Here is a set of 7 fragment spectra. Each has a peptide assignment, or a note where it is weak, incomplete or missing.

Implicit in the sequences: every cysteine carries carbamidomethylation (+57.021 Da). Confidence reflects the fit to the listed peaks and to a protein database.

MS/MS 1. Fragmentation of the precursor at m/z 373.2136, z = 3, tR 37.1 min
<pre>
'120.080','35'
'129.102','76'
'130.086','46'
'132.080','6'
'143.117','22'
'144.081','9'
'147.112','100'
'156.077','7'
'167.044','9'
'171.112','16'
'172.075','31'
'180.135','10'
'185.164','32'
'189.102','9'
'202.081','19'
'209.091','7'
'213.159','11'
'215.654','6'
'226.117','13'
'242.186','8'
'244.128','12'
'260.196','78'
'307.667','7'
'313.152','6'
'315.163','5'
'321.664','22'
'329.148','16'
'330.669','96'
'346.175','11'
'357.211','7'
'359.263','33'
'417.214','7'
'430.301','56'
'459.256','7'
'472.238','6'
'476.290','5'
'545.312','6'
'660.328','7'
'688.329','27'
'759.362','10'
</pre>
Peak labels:
y1 +K 147.112
y2 +I 260.196
y3 +V 359.263
y3 2+ 180.135
y4 +A 430.301
y4 2+ 215.654
b2 +DK 244.128
b3 +L 357.211
b4 +D 472.238
b6 +S[Dehydrated]F 688.329
b7 +A 759.362
y1-H2O 129.102
y1-NH3 130.086
y2-H2O 242.186
b2-H2O 226.117
a6 660.328
AV-CO internal 143.117
AV internal 171.112
VI-CO internal 185.164
VI internal 213.159
F immonium 120.080
Leading candidate: DKLDS[Dehydrated]FAVIK
Certainty: 80%
Competing matches: DKLD[Dehydrated]SFAVIK (5%)
Positional isomers that this scan does not fully resolve.

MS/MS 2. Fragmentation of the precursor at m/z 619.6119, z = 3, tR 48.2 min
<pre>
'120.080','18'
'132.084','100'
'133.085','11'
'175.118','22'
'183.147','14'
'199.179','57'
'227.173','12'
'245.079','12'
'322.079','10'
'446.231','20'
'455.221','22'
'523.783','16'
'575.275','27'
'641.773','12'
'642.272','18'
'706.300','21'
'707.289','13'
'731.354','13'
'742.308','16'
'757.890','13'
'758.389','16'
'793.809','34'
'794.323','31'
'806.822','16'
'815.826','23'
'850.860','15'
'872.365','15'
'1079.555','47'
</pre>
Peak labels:
y1 +R 175.118
y4 +AAE 446.231
y5 +E 575.275
y14 2+ 815.826
y15 2+ +I 872.365
b2 +II 227.173
y14-H2O 2+ 806.822
a2 199.179
F immonium 120.080
Leading candidate: IIFAIPTDEEDEAAER and a calcium ion in place of two protons (+37.947 Da), position not fixed by the fragments
Certainty: 40%
Competing matches: -

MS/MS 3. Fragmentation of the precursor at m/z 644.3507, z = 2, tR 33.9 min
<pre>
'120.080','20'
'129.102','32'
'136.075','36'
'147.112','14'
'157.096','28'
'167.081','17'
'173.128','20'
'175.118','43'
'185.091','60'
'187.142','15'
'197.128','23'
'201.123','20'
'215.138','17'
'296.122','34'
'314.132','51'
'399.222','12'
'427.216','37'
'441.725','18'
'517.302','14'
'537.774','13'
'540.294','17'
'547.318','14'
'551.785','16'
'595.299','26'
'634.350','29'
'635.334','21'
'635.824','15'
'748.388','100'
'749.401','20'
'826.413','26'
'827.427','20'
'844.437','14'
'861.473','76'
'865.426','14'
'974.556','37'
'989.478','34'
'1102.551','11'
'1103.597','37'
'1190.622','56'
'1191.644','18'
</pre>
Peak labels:
y1 +R 175.118
y5 547.318
y6 +S 634.350
y7 +N 748.388
y8 +L 861.473
y9 +L 974.556
y10 +E 1103.597
y11 +S 1190.622
b2 +PS 185.091
b3 +E 314.132
b4 +L 427.216
b5 +L 540.294
b2-H2O 167.081
b3-H2O 296.122
a2 157.096
a4 399.222
precursor-H2O 2+ 635.334
precursor-NH3 2+ 635.824
TL-CO internal 187.142
TL-H2O internal 197.128
TL internal 215.138
Leading candidate: PSELLNSASTLR
Certainty: 99%
Competing matches: -

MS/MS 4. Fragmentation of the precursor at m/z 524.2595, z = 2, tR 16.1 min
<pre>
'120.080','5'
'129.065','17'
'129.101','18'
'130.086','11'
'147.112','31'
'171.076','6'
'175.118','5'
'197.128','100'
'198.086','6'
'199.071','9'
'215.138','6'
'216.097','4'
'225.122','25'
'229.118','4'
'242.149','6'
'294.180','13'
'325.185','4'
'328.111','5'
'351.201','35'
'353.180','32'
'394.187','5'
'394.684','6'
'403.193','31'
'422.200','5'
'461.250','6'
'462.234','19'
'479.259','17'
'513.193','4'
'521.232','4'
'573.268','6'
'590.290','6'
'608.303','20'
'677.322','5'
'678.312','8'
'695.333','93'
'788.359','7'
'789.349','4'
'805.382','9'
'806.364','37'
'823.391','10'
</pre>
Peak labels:
y1 +K 147.112
y2 +F 294.180
y3 +G 351.201
y4 +Q 479.259
y5 +E 608.303
y6 +S 695.333
y7 +Q 823.391
b2 +[Glu->pyro-Glu]-EI 225.122
b3 +Q 353.180
y1-H2O 129.101
y1-NH3 130.086
y4-H2O 461.250
y4-NH3 462.234
y5-H2O 590.290
y6-H2O 677.322
y6-NH3 678.312
y7-H2O 805.382
y7-NH3 806.364
y7-H2O 2+ 403.193
b4-H2O 422.200
a2 197.128
a3 325.185
QS-H2O internal 198.086
QS internal 216.097
IQ internal 242.149
F immonium 120.080
Leading candidate: [Glu->pyro-Glu]-EIQSEQGFK
Certainty: 75%
Competing matches: -

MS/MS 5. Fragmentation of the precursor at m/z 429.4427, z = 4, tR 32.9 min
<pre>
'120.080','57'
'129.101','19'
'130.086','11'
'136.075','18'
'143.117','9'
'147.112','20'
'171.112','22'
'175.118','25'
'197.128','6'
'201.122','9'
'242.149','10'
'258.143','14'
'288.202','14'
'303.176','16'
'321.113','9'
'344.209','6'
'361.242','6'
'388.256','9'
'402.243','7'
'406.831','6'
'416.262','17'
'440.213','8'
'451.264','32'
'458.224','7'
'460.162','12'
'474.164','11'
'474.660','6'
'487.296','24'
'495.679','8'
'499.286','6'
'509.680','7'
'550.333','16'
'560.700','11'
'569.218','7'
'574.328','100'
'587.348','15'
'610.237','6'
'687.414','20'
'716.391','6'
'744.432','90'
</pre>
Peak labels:
y1 +R 175.118
y2 +I 288.202
y3 +Y 451.264
y4 +V 550.333
b8 2+ 474.164
b9 2+ +A 509.680
F immonium 120.080
Y immonium 136.075
Leading candidate: QSSEQDPHAFVYIR with a calcium ion in place of two protons (+37.947 Da); the site is not settled
Certainty: 40%
Competing matches: -

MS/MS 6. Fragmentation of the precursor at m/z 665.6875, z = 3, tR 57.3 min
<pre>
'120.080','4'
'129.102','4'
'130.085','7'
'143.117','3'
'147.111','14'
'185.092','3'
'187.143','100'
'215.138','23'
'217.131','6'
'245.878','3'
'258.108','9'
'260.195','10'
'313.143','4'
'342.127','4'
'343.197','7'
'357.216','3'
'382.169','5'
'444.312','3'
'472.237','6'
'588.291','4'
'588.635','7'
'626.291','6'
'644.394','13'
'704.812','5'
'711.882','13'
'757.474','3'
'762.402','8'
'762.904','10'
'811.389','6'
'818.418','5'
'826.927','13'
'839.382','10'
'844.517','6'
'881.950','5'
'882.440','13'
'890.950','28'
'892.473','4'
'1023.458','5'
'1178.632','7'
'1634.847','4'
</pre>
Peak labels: no assignments
Leading candidate: unidentified

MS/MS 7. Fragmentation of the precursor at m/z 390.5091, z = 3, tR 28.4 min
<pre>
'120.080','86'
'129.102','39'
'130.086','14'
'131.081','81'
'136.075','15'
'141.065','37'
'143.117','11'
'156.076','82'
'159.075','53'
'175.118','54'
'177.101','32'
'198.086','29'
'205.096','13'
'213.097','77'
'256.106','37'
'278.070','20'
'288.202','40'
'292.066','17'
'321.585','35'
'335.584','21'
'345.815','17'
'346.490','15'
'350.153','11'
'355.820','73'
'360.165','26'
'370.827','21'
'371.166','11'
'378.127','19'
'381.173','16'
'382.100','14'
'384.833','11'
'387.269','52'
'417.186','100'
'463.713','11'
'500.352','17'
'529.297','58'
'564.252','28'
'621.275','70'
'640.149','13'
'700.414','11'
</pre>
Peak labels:
y1 +R 175.118
y2 +L 288.202
y3 +V 387.269
y4 +L 500.352
y8 2+ 463.713
precursor-NH3 3+ 384.833
Leading candidate: NEGDESLVLR plus a calcium ion in place of two protons (+37.947 Da), site not determined
Certainty: 40%
Competing matches: -

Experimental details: Organism: Caenorhabditis elegans. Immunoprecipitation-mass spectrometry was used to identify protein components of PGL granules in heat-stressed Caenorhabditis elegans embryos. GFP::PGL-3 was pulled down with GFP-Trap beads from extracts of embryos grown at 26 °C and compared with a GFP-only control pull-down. Conditions of this sample: material: embryos; treatment: heat stress (26 °C); extract: GFP-Trap immunoprecipitation. Cleavage enzyme: trypsin. MS/MS on Orbitrap Exploris 480, fragmentation by HCD.